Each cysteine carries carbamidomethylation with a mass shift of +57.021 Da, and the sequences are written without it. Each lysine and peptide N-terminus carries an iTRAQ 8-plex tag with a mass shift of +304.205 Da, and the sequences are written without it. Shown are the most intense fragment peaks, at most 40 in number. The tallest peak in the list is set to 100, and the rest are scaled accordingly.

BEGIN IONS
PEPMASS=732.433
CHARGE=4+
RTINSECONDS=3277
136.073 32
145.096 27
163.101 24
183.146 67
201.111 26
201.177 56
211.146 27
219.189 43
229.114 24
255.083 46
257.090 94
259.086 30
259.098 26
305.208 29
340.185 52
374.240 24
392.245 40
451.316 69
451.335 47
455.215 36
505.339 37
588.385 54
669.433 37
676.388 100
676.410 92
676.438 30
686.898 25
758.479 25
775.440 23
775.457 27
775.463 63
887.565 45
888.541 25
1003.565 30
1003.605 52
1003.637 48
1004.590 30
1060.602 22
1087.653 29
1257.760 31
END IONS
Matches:
1. SLGNVIDPIEVIN[+0.9840]GISLEGLHK (prob. 0.90)
Modified residues: deamidation on N13
Formula: C117[13C]14H220N32[15N]2O40
Intensity explained: 35%
Peak identities: 340.185 -> int(PIE); 392.245 -> b1; 451.316 -> y1; 455.215 -> int(DPIE); 588.385 -> y2; 676.388 -> b4; 686.898 -> y10++; 758.479 -> y4; 775.463 -> b5; 888.541 -> b6; 1003.565 -> b7; 1087.653 -> y7; 1257.760 -> y9

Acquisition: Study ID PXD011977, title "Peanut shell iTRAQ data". The sample was obtained from Arachis hypogaea. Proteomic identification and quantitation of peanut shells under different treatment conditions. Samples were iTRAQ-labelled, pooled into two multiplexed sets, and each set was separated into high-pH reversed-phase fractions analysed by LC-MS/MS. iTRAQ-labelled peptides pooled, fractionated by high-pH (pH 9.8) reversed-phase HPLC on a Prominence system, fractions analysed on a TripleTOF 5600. Conditions of this sample: run type: fraction series; material: shell; extract: high-pH reversed-phase peptide fraction; itraq channels: mixed treatment conditions. Protease: trypsin. Mass spectrometer: TripleTOF 5600.